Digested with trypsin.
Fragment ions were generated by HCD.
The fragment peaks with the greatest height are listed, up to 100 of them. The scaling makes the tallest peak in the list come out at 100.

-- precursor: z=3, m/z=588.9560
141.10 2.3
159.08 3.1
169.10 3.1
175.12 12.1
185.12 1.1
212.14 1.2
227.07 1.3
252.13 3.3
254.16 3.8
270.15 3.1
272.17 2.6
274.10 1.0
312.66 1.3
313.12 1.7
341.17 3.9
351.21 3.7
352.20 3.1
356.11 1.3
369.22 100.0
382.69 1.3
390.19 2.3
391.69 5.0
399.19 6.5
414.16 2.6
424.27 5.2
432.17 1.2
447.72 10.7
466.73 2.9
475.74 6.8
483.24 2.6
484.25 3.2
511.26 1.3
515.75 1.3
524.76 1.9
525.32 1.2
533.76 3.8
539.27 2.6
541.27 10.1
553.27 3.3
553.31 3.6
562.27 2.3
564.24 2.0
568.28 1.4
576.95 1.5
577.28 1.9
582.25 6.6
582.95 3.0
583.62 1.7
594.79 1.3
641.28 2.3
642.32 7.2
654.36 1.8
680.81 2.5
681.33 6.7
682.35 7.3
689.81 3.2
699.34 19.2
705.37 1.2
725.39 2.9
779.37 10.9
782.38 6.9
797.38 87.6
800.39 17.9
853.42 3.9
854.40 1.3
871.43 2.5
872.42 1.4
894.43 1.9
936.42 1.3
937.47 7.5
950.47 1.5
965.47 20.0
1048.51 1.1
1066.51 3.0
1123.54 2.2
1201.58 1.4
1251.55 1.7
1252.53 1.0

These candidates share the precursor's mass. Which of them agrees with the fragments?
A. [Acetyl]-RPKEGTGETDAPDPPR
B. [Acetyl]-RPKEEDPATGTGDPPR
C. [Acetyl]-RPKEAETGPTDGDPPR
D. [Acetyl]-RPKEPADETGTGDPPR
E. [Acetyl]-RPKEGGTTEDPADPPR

B, that is, [Acetyl]-RPKEEDPATGTGDPPR. Match counts for b and y ions: 7 for A, 23 for B, 9 for C, 17 for D and 7 for E.

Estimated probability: 98%
Annotated peaks: 141.10 is int. PA-CO; 159.08 is int. TG; 169.10 is int. PA; 175.12 is y1; 185.12 is y3²⁺; 252.13 is int. PAT-H2O; 254.16 is y2-H2O; 270.15 is int. PAT; 272.17 is y2; 274.10 is int. TGD; 312.66 is y6-H2O²⁺; 341.17 is y7-H2O²⁺; 351.21 is y3-H2O; 352.20 is y3-NH3; 369.22 is y3; 390.19 is b6-H2O²⁺; 391.69 is y8-H2O²⁺; 399.19 is b6²⁺; 424.27 is b3; 447.72 is b7²⁺; 475.74 is y10-H2O²⁺; 483.24 is b8²⁺; 484.25 is y4; 524.76 is b9-H2O²⁺; 525.32 is a4; 533.76 is b9²⁺; 541.27 is y5; 553.27 is b10-H2O²⁺; 553.31 is b4; 562.27 is b10²⁺; 582.95 is parent-H2O³⁺; 642.32 is y6; 654.36 is a5; 681.33 is y7-H2O; 682.35 is b5; 689.81 is b13-H2O²⁺; 699.34 is y7; 779.37 is b6-H2O; 782.38 is y8-H2O; 797.38 is b6; 800.39 is y8; 853.42 is y9-H2O; 854.40 is y9-NH3; 871.43 is y9; 894.43 is b7; 937.47 is a8; 950.47 is y10-H2O; 965.47 is b8; 1048.51 is b9-H2O; 1066.51 is b9; 1123.54 is b10